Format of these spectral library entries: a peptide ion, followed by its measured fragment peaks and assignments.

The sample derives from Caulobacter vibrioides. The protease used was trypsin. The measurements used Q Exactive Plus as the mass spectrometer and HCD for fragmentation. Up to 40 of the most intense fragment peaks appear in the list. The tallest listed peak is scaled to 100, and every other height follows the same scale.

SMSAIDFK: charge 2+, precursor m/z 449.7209
66.783 6
70.066 6
72.082 10
74.061 3
84.045 3
84.081 7 immonium K-NH3
86.097 34 immonium L/I
87.056 8
91.058 2
101.071 5
104.053 11 immonium M
106.050 2
120.081 7 immonium F
129.102 13 y(1)-H2O
130.086 5 y(1)-NH3
131.082 4 int SA-CO
136.076 2
143.081 100
147.113 13 y(1)
159.076 8 int SA
175.119 4
185.165 3
191.085 57 a(2)
199.180 4
219.080 14 b(2)
229.118 4 int ID
272.169 3
276.170 3 y(2)-H2O
279.197 3
294.181 34 y(2)
300.155 2 int AID
349.151 2
361.027 3
363.025 4
387.188 8 int SAID
403.161 2
409.208 11 y(3)
522.292 6 y(4)
593.331 4 y(5)
680.361 23 y(6)
Match probability: 0.99